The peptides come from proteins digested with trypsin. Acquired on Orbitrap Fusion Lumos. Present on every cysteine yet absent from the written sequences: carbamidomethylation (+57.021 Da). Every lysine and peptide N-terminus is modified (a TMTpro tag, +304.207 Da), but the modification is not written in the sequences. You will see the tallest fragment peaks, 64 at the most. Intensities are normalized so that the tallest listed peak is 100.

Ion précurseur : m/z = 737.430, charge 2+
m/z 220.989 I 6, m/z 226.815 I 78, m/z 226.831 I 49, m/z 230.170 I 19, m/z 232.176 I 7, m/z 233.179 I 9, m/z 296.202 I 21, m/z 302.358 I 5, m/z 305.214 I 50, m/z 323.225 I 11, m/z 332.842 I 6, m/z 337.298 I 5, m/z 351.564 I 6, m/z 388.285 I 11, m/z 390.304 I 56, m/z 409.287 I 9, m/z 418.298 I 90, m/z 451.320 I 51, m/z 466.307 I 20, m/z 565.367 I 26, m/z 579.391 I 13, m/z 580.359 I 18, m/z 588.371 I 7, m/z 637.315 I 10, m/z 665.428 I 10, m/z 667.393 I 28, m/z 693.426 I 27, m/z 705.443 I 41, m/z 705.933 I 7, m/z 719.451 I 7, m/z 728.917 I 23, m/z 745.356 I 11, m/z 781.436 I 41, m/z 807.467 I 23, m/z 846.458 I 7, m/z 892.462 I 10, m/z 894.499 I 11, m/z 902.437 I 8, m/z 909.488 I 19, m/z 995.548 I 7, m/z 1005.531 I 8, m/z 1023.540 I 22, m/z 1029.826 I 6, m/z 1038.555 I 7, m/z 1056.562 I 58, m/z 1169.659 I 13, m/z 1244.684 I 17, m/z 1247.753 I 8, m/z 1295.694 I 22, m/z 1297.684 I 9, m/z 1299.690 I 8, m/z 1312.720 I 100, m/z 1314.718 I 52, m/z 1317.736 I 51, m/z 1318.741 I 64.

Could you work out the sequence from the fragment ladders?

At charge 2+, a precursor m/z of 737.430 gives a neutral mass of 1472.845 Da.

We read the y series from the C-terminus, starting from water plus a proton (19.018):
y1 451.320: +432.302 = K(+304.21)
y2 580.359: +129.039 = E
y3 667.393: +87.034 = S
y4 781.436: +114.043 = N
y5 909.488: +128.052 = Q
y6 1056.562: +147.074 = F
Gap from the last y ion to MH+: 417.29 = L/I with the terminal +304.21

From the N-terminus, the b series, with one proton (1.007) as its origin:
b1 418.298: +417.291 = L/I with the terminal +304.21
b2 565.367: +147.069 = F
b3 693.426: +128.059 = Q
b4 807.467: +114.041 = N
b5 894.499: +87.032 = S
b6 1023.540: +129.041 = E
MH+ minus water minus the last b ion: 432.30 = K(+304.21)

matched_peptide = IFQNSEK; calculated_mass = 1472.848 Da. The ladders do not distinguish L from I.

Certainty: 0.99
Identified fragments: 305.214 cleaved tag; 390.304 a1; 418.298 b1; 451.320 y1; 565.367 b2; 580.359 y2; 665.428 a3; 667.393 y3; 693.426 b3; 728.917 prec-NH3 2+; 781.436 y4; 807.467 b4; 892.462 y5-NH3; 894.499 b5; 909.488 y5; 995.548 a6; 1005.531 b6-H2O; 1023.540 b6; 1038.555 y6-H2O; 1056.562 y6